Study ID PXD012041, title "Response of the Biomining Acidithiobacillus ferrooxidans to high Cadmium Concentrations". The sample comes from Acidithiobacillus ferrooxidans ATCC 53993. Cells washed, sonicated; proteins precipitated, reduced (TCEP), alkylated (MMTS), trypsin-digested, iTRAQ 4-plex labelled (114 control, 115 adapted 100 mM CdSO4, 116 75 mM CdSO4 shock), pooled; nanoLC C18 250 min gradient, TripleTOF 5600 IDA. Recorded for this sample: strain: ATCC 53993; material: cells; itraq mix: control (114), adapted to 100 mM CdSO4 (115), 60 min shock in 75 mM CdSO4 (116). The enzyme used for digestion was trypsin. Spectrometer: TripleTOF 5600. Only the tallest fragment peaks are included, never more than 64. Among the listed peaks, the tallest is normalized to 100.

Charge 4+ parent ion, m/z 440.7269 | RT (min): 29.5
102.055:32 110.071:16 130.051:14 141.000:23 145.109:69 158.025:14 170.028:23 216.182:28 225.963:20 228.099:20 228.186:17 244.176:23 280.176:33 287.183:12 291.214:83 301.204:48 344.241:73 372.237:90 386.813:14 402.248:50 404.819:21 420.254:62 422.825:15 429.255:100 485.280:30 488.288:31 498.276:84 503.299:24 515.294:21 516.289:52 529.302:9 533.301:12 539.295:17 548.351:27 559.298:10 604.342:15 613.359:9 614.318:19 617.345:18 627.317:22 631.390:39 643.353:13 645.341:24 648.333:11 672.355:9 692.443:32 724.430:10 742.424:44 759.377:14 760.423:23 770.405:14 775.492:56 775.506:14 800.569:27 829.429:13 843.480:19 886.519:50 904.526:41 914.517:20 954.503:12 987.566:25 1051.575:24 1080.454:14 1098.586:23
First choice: [iTRAQ4plex]-VGAGSEM[Oxidation]EM[Oxidation]K[iTRAQ4plex]EK[iTRAQ4plex], confident
Precursor error: -4.1 ppm; Intensity explained: 52%; Taxon: Acidithiobacillus ferrooxidans; Observed mass: 1758.878 Da
Peak labels:
102.055 32 immonium E
110.071 16 n/a
130.051 14 n/a
141.000 23 n/a
145.109 69 tag ion
158.025 14 n/a
170.028 23 n/a
216.182 28 a1
225.963 20 n/a
228.099 20 n/a
228.186 17 n/a
244.176 23 b1
280.176 33 n/a
287.183 12 n/a
291.214 83 y1
301.204 48 b2
344.241 73 a3
372.237 90 b3
386.813 14 n/a
402.248 50 y2-H2O
404.819 21 n/a
420.254 62 y2
422.825 15 n/a
429.255 100 b4
485.280 30 n/a
488.288 31 n/a
498.276 84 b5-H2O
503.299 24 n/a
515.294 21 n/a
516.289 52 b5
529.302 9 n/a
533.301 12 n/a
539.295 17 n/a
548.351 27 n/a
559.298 10 n/a
604.342 15 n/a
613.359 9 n/a
614.318 19 n/a
617.345 18 n/a
627.317 22 b6-H2O
631.390 39 n/a
643.353 13 n/a
645.341 24 b6
648.333 11 n/a
672.355 9 n/a
692.443 32 y3
724.430 10 n/a
742.424 44 n/a
759.377 14 n/a
760.423 23 n/a
770.405 14 n/a
775.492 56 y4-CH4SO
775.506 14 n/a
800.569 27 n/a
829.429 13 n/a
843.480 19 n/a
886.519 50 n/a
904.526 41 y5-CH4SO
914.517 20 n/a
954.503 12 n/a
987.566 25 n/a
1051.575 24 n/a
1080.454 14 n/a
1098.586 23 n/a